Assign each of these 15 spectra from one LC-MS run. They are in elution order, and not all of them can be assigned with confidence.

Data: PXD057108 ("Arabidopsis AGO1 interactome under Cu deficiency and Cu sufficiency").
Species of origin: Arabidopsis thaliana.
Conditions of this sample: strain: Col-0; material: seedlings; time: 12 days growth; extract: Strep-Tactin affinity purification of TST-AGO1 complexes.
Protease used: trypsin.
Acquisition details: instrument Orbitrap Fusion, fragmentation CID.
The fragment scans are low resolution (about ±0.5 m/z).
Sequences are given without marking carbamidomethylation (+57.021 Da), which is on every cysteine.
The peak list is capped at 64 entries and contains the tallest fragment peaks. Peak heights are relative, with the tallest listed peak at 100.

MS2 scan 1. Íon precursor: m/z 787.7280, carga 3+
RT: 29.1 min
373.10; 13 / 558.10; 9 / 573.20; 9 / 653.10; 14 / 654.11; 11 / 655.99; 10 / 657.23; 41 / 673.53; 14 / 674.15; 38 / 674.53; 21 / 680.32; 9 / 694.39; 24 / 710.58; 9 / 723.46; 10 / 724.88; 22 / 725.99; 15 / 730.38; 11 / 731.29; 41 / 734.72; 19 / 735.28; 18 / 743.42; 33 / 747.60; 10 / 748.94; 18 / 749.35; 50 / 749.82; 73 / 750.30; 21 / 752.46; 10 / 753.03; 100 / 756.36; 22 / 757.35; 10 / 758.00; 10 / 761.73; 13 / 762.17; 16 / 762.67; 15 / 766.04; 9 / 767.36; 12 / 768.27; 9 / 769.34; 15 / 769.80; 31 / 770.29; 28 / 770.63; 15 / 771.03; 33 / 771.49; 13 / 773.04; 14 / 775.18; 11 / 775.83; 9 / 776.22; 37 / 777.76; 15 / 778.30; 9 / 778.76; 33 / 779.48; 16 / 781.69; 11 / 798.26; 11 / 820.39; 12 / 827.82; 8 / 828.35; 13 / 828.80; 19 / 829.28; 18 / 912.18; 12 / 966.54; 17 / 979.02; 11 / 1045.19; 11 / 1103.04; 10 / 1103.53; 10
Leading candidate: DASRFEPQSPNQHVNPQRPR with an M+1 precursor, uncertain, 60%; else none of these, uncertain, 40%
Precursor neutral mass: 2360.162 Da (M+1 peak)
Peak annotations: 749.35 [y19³⁺ or y6-H2O]; 767.36 [y6]; 779.48 [y13²⁺]; 781.69 [parent-H2O³⁺]; 1045.19 [b18²⁺]

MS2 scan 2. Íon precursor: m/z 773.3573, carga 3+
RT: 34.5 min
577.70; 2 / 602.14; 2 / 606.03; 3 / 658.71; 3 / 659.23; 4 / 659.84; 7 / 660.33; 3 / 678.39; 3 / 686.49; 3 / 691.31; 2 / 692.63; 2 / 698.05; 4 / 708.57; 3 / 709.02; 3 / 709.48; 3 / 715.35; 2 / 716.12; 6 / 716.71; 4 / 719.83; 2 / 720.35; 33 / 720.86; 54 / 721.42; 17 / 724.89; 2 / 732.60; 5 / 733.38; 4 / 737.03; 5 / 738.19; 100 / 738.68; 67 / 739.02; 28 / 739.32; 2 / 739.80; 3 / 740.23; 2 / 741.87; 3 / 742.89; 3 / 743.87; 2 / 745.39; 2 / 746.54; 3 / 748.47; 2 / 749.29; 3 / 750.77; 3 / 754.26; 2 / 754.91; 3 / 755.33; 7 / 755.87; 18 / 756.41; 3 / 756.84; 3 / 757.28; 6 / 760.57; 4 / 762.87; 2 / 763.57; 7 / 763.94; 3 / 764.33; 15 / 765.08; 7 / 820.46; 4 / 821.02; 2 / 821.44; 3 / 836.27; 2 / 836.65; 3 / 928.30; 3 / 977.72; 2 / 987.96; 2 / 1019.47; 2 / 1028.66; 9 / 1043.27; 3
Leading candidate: no confident match
Precursor neutral mass: 2317.050 Da

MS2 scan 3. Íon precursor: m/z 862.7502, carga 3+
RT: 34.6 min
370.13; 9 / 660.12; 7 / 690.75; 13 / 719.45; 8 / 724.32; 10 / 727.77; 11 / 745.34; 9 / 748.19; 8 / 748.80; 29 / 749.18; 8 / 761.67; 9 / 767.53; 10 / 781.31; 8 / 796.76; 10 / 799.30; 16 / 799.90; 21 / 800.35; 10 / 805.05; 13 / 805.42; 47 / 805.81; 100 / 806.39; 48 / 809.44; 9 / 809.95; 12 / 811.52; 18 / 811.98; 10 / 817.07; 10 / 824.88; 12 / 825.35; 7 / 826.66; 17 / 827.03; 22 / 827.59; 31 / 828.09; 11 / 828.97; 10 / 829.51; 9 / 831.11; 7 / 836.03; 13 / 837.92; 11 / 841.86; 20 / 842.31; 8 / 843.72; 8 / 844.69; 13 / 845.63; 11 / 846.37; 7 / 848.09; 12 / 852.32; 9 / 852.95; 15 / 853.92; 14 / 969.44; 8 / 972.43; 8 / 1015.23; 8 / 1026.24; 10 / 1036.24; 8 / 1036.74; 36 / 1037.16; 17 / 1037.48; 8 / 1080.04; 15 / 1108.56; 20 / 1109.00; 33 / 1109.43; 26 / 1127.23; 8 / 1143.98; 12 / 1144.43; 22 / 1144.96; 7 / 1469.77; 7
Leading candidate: IGQAGSGALQAENDSSDQSIGPNGRR with an M+1 precursor, uncertain, 60%; else none of these, uncertain, 40%
Precursor neutral mass: 2585.229 Da (M+1 peak)
Peak annotations: 370.13 [b4]; 805.81 [y24³⁺]; 824.88 [y25³⁺]; 852.32 [y16²⁺]; 972.43 [y18²⁺]; 1036.74 [y20²⁺]; 1080.04 [y21²⁺]; 1109.00 [y22²⁺]; 1144.43 [y23²⁺]; 1469.77 [b16-NH3]

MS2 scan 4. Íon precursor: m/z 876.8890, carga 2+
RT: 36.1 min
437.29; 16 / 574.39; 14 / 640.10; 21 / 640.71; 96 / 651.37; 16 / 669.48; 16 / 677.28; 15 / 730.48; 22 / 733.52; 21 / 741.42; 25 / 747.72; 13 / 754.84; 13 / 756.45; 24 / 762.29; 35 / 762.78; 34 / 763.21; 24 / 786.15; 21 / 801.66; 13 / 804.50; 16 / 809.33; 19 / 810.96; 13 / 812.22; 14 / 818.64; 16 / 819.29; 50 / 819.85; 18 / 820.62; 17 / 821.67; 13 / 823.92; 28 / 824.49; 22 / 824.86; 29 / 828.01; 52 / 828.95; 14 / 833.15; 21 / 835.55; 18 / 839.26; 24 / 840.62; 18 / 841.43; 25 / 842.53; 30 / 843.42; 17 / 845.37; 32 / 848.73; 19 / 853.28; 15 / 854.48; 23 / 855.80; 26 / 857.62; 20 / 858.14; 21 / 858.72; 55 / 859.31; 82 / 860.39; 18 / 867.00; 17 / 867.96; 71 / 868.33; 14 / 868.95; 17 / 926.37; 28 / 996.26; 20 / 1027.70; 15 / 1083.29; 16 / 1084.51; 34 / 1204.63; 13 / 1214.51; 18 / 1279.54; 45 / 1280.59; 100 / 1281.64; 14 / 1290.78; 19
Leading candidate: ELTEPVSNGDSSMEEK with an M+1 precursor, uncertain, 45%; else none of these, uncertain, 55%
Precursor neutral mass: 1751.763 Da (M+1 peak)
Peak annotations: 640.71 [y12²⁺]; 651.37 [b6-H2O]; 669.48 [b6]; 756.45 [b7]; 996.26 [y9]; 1083.29 [y10]; 1279.54 [y12]

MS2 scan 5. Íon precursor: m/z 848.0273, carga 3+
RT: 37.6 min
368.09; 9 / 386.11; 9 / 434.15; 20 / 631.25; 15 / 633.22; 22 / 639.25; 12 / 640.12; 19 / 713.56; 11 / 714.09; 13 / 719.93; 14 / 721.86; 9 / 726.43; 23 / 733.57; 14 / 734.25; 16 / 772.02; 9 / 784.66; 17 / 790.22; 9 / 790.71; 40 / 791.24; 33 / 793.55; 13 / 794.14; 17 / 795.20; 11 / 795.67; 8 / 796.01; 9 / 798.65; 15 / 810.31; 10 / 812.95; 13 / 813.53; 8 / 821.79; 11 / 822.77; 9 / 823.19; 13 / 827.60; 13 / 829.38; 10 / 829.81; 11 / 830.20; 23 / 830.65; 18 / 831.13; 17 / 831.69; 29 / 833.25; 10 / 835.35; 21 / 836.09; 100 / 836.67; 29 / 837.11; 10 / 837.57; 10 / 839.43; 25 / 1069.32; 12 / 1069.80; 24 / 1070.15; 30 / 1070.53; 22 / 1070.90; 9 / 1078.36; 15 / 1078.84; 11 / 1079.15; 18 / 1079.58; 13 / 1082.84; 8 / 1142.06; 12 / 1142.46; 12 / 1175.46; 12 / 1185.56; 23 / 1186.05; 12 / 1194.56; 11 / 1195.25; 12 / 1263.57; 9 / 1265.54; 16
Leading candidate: not identified
Precursor neutral mass: 2541.060 Da

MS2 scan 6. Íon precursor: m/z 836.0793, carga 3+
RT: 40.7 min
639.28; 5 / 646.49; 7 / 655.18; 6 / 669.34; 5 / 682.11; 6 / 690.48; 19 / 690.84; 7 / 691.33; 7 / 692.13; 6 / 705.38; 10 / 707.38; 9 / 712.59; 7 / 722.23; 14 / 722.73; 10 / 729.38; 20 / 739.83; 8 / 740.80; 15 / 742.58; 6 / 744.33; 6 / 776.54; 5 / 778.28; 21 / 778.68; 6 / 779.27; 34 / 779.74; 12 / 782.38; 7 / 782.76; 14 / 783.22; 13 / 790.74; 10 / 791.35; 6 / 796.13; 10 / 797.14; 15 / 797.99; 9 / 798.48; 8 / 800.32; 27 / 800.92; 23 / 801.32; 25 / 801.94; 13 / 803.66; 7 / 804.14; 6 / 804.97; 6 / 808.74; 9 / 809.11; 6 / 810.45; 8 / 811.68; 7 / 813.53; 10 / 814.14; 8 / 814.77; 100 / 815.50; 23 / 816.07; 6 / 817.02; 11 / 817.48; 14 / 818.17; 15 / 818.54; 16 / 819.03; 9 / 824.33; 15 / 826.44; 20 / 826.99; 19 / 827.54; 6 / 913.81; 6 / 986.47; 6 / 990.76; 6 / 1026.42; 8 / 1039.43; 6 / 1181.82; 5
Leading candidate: SGSGGLREPPNEQAVLNM(+15.99)YEGKR with an M+1 precursor, uncertain, 45%; else none of these, uncertain, 55%
Precursor neutral mass: 2505.216 Da (M+1 peak)
Peak annotations: 690.84 [b14²⁺]; 744.33 [b8]; 797.14 [b16²⁺]; 1026.42 [y8]

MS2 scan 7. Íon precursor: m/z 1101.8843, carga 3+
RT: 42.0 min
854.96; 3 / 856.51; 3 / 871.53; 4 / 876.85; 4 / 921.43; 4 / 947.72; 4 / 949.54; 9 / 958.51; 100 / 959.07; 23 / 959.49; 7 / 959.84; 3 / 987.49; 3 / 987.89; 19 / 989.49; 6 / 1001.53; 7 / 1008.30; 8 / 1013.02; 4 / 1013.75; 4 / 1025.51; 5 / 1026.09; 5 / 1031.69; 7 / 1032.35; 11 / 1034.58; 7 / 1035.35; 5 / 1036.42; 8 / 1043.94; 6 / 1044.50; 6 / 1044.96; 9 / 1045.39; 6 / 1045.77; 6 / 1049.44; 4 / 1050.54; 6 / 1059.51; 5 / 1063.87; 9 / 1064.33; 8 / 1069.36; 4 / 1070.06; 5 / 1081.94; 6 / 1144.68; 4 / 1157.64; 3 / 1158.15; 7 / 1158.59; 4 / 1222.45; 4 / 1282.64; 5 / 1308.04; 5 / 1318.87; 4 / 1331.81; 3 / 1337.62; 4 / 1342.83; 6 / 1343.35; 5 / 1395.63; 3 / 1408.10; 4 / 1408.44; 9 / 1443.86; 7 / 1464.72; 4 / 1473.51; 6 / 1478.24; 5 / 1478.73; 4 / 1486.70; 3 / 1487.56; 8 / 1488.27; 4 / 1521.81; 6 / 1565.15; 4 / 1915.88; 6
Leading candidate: NTARPLSRPQYLQNGSAFSPQPSGGAMASPSK with an M+1 precursor, uncertain, 50%; else none of these, uncertain, 50%
Precursor neutral mass: 3302.631 Da (M+1 peak)
Peak annotations: 989.49 [y11]; 1036.42 [b19-H2O²⁺ or b19-NH3²⁺]; 1044.96 [b19²⁺]; 1063.87 [y31³⁺]; 1157.64 [b21²⁺]; 1486.70 [b29²⁺]

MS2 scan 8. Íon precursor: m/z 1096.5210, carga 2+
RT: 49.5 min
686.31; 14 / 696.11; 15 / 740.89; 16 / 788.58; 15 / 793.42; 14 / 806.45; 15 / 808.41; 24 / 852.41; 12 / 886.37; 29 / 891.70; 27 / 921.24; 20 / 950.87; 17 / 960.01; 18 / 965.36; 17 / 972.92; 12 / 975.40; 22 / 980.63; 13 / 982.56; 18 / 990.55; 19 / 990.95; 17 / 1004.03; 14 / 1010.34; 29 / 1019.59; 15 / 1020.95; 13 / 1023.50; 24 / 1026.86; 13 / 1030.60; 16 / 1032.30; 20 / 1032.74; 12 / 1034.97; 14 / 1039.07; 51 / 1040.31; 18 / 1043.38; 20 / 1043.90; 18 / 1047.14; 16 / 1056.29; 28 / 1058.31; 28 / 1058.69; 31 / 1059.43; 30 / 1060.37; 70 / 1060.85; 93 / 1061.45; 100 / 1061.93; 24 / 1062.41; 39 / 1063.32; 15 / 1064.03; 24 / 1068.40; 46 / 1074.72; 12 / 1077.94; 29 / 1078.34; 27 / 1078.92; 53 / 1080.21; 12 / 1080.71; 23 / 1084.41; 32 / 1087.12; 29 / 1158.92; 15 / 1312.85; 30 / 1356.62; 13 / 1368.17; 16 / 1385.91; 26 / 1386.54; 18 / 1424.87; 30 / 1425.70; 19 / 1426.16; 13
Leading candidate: YEQGSSDGGNKFDGLNLYVK with an M+1 precursor, uncertain, 45%; else none of these, uncertain, 55%
Precursor neutral mass: 2191.027 Da (M+1 peak)
Peak annotations: 788.58 [y7-H2O]; 806.45 [y7 or b8-H2O]; 1068.40 [y9]; 1087.12 [parent-H2O²⁺]; 1424.87 [y13]

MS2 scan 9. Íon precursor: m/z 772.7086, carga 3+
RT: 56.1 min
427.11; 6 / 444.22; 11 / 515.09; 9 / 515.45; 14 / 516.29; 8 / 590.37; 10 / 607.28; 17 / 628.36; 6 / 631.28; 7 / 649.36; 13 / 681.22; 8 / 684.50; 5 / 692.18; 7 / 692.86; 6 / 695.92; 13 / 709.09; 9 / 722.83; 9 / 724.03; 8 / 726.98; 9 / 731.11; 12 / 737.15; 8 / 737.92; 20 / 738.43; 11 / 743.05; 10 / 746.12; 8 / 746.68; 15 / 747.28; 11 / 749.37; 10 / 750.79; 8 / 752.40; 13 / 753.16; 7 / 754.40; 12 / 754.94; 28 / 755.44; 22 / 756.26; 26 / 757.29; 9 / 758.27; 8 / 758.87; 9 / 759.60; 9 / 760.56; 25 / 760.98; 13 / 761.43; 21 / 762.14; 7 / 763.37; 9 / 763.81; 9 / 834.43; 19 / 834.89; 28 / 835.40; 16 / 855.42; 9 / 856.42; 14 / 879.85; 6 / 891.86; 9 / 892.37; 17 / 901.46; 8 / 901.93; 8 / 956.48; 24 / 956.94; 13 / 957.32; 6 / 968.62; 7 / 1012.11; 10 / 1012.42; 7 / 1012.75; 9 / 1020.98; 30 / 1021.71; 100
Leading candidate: FKEEDGIDYAAVTVQLPGGER with a sodium ion in place of a proton (+21.982 Da); the site is not settled, probable, 90%
Precursor neutral mass: 2315.104 Da
Peak annotations: 515.45 [y5]; 628.36 [y6]; 649.36 [b5]; 681.22 [y13²⁺ or b12²⁺]; 738.43 [y7-H2O]; 749.37 [y14²⁺]; 834.43 [y16²⁺]; 855.42 [y8]; 901.46 [b16²⁺]; 1020.98 [y19²⁺]

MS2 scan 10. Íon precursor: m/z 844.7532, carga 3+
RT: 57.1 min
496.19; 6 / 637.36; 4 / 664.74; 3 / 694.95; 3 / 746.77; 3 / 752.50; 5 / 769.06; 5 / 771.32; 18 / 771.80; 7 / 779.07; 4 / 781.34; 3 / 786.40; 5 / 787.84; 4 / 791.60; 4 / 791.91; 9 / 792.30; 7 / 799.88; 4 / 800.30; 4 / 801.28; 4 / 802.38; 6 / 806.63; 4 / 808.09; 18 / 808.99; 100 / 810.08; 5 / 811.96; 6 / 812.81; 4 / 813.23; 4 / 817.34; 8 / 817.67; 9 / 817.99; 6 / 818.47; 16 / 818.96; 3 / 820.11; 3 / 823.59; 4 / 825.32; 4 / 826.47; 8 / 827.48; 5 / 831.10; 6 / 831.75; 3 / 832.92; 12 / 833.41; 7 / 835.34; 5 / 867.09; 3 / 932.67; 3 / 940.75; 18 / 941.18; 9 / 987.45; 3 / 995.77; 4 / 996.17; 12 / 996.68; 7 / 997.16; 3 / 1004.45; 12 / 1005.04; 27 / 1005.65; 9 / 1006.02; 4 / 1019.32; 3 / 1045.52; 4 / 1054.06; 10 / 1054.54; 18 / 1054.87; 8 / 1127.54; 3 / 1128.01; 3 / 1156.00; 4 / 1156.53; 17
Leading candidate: GYGFVQFDTEDSAKNAIEKLN(+0.98)GK, favoured, 75%; else GYGFVQFDTEDSAKN(+0.98)AIEKLNGK, outside chance, 10%; else none of these, outside chance, 15%
Precursor neutral mass: 2531.238 Da
Peak annotations (top candidate): 637.36 [y12²⁺]; 781.34 [b7-H2O]; 802.38 [y7]; 941.18 [y17²⁺]; 996.17 [y18-H2O²⁺]; 1005.04 [y18²⁺]; 1054.54 [y19²⁺]

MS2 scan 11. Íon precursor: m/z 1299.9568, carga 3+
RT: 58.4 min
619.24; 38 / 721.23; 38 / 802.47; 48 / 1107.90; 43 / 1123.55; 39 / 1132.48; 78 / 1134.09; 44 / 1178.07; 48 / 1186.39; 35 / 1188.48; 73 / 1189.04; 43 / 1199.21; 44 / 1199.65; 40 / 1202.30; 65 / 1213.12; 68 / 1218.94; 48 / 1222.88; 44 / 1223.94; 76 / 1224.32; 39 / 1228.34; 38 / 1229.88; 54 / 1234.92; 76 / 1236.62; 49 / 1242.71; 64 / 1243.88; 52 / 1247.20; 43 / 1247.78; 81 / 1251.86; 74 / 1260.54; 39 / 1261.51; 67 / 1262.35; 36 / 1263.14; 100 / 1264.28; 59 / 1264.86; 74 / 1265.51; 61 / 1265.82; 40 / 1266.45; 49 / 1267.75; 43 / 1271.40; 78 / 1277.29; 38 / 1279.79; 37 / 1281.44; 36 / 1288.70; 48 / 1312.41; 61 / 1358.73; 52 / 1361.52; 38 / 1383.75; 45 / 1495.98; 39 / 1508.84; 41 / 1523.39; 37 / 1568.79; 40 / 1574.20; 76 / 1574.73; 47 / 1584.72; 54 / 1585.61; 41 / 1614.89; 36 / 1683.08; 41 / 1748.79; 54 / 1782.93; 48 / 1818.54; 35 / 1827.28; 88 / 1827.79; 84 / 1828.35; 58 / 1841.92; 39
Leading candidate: TSLTEDFSPEKAYNVVVSAEGSNSGSGSSSSEAYKVPK with an M+2 precursor, outside chance, 30%; else TSLTEDFSPEKAYN(+0.98)VVVSAEGSNSGSGSSSSEAYKVPK with an M+1 precursor, outside chance, 10%; else none of these, uncertain, 60%
Precursor neutral mass: 3896.849 Da (M+2 peak)
Peak annotations (top candidate): 1107.90 [y23²⁺]; 1199.21 [y35³⁺]; 1383.75 [y14]; 1584.72 [y16]; 1585.61 [y16 isotope]; 1683.08 [y33²⁺]; 1827.28 [b36²⁺]

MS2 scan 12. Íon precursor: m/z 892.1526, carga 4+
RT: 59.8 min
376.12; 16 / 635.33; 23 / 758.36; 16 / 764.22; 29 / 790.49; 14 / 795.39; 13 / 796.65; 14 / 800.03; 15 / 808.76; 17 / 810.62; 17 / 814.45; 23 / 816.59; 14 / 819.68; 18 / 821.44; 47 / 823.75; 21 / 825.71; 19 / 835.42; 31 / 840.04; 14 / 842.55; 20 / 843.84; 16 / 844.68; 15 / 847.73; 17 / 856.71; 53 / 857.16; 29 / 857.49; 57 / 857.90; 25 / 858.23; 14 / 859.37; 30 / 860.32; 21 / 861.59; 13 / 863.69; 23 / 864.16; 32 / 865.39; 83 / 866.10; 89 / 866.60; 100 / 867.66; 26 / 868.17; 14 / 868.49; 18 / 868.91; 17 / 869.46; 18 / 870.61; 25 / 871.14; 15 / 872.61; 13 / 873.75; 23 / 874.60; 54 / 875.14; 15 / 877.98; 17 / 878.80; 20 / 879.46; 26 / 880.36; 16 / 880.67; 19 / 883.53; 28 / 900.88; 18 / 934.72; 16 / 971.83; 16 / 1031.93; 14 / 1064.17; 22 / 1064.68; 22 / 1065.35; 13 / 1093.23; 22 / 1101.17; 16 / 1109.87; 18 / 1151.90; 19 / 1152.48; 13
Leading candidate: AFFDVHDQEGSFPGGVHLEMTGQNVTECVGGSR with an M+1 precursor, outside chance, 35%; else AFFDVHDQ(+0.98)EGSFPGGVHLEMTGQNVTECVGGSR, outside chance, 15%; else AFFDVHDQEGSFPGGVHLEMTGQN(+0.98)VTECVGGSR, outside chance, 5%; else none of these, uncertain, 45%
Precursor neutral mass: 3564.581 Da (M+1 peak)
Peak annotations (top candidate): 376.12 [y4]; 635.33 [y6]; 764.22 [y7]; 814.45 [b7-H2O]; 865.39 [y8]; 869.46 [y16²⁺ or y25³⁺]; 1093.23 [y21²⁺]; 1101.17 [b20²⁺]

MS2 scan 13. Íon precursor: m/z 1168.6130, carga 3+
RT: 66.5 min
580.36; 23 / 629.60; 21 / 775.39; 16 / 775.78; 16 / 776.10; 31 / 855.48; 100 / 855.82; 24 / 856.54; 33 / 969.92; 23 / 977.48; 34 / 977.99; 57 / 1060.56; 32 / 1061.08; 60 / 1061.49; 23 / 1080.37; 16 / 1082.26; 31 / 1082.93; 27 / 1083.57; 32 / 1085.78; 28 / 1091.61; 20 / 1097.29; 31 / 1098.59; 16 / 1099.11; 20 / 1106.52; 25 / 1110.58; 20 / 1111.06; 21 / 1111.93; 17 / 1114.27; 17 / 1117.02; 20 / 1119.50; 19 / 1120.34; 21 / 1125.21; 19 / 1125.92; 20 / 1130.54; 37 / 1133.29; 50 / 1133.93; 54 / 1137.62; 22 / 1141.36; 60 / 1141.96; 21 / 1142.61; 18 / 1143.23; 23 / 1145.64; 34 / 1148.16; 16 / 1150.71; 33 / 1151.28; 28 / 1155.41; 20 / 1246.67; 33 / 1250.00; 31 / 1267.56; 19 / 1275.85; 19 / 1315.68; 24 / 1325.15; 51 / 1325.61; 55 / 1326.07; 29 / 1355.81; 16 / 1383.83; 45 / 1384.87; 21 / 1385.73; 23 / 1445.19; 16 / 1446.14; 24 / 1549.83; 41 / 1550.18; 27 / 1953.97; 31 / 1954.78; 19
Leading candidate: ITNGLDFEDKLHPGGPFDPLGLAKDPEQGALLK with an M+1 precursor, favoured, 75%; else ITN(+0.98)GLDFEDKLHPGGPFDPLGLAKDPEQGALLK, outside chance, 5%; else none of these, outside chance, 20%
Precursor neutral mass: 3502.817 Da (M+1 peak)
Peak annotations (top candidate): 629.60 [y6]; 775.78 [y15²⁺]; 855.48 [y8]; 977.48 [b18²⁺]; 1060.56 [y21²⁺]; 1082.93 [b20²⁺]; 1097.29 [y31³⁺]; 1098.59 [y10]; 1111.06 [b21²⁺]; 1246.67 [b11]; 1250.00 [y24²⁺]; 1267.56 [b24²⁺]; 1315.68 [b25-H2O²⁺]; 1325.15 [b25²⁺]; 1355.81 [a12]; 1383.83 [b12]; 1384.87 [b12 isotope]; 1445.19 [y27²⁺]; 1549.83 [y15]; 1953.97 [b18]; 1954.78 [b18 isotope]

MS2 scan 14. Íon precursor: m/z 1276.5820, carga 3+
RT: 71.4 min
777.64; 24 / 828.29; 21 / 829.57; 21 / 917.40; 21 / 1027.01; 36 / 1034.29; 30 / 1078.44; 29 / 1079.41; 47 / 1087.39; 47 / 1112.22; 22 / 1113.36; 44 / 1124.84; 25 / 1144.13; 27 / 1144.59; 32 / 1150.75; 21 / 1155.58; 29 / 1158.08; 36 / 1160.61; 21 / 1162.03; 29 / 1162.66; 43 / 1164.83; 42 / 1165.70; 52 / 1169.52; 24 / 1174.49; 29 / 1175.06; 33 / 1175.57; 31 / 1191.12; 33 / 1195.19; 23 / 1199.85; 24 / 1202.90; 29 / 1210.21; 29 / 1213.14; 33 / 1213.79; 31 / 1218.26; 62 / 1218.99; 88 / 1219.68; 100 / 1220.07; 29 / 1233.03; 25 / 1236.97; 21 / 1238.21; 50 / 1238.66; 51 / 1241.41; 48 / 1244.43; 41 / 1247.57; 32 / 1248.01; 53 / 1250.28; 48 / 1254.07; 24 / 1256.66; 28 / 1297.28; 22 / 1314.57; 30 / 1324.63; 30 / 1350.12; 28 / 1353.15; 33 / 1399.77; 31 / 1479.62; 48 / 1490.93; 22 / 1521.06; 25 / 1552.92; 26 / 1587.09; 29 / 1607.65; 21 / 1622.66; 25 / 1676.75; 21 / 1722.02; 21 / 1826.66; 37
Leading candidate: SSPADFFTYLASDKNNFSLNQPTSDYSPQGGSNGGR with an M+1 precursor, uncertain, 50%; else none of these, uncertain, 50%
Precursor neutral mass: 3826.724 Da (M+1 peak)
Peak annotations: 829.57 [y9]; 1079.41 [y11]; 1174.49 [b21²⁺]; 1213.14 [y23²⁺]; 1247.57 [y35³⁺]; 1314.57 [y25²⁺]; 1479.62 [y15]; 1490.93 [b27-H2O²⁺]; 1607.65 [y16]; 1826.66 [b35²⁺ or y34²⁺]

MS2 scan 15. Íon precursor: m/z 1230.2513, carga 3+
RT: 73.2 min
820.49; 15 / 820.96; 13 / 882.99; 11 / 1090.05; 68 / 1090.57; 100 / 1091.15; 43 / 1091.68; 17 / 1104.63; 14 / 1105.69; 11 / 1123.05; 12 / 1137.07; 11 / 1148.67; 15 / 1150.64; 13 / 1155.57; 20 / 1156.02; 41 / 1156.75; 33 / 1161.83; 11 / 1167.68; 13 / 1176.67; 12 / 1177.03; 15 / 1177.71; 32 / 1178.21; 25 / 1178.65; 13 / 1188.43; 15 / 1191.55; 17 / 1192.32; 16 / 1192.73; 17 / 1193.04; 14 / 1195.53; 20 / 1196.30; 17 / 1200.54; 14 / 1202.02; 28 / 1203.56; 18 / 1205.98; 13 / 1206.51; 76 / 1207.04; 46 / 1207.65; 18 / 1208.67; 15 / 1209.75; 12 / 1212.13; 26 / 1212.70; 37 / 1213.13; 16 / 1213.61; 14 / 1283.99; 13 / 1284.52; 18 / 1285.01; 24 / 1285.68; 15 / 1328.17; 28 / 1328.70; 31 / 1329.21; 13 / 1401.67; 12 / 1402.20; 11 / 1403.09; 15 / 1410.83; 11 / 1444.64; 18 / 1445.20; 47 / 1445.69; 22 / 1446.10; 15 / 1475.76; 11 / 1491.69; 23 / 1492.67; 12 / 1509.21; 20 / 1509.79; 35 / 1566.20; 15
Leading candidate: SAAEEALQSFSGVTMPNAEQPFRLN(+0.98)WASFSTGEK, outside chance, 35%; else SAAEEALQSFSGVTMPNAEQ(+0.98)PFRLNWASFSTGEK, outside chance, 20%; else SAAEEALQSFSGVTMPN(+0.98)AEQPFRLNWASFSTGEK, outside chance, 20%; else none of these, outside chance, 25%
Precursor neutral mass: 3687.732 Da
Peak annotations (top candidate): 1090.57 [y19²⁺]; 1156.02 [y20²⁺]; 1177.71 [y32³⁺]; 1178.21 [b12]; 1206.51 [y21²⁺]; 1284.52 [y23²⁺]; 1328.17 [y24²⁺]; 1401.67 [y25²⁺]; 1445.20 [y26²⁺]; 1509.21 [y27²⁺]